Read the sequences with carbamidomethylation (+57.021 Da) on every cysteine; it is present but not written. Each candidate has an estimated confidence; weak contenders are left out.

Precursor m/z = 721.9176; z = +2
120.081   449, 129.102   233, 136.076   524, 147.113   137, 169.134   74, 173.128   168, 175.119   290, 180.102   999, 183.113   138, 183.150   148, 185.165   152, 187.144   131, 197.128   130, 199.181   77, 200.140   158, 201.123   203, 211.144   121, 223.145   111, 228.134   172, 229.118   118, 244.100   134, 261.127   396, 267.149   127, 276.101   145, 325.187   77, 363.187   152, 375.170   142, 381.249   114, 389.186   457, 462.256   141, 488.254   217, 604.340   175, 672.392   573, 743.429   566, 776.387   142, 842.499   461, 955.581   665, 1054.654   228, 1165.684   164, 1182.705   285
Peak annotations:
  129.102 y1-H2O
  147.113 y1
  183.150 int(PI-CO)
  197.128 b2-CH4SO
  200.140 int(QV-CO)
  211.144 int(PI)
  228.134 int(QV)
  261.127 b2
  276.101 int(M[+15.9949]Q)
  325.187 b3-CH4SO
  363.187 y3
  375.170 int(M[+15.9949]QV)
  381.249 int(LVAP)
  389.186 b3
  462.256 y4
  488.254 b4
  672.392 y6
  743.429 y7
  842.499 y8
  955.581 y9
  1054.654 y10
  1165.684 y11-NH3
  1182.705 y11
Sequences that fit: {"LM[+15.9949]QVLVAPIVSEK": "99%"}
Chemical formula: C65H115N15O19S
Calculated mass: 1441.8214 Da
Precursor error: -0.5 ppm
Explained intensity: 59%
Backbone bonds with an ion: 9 of 12
Measured neutral mass: 1441.821 Da
Residues the ladder does not order: L1-M2, P8-I9, S11-E12

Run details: The sample was digested using trypsin. Instrument for these spectra: Q Exactive HF.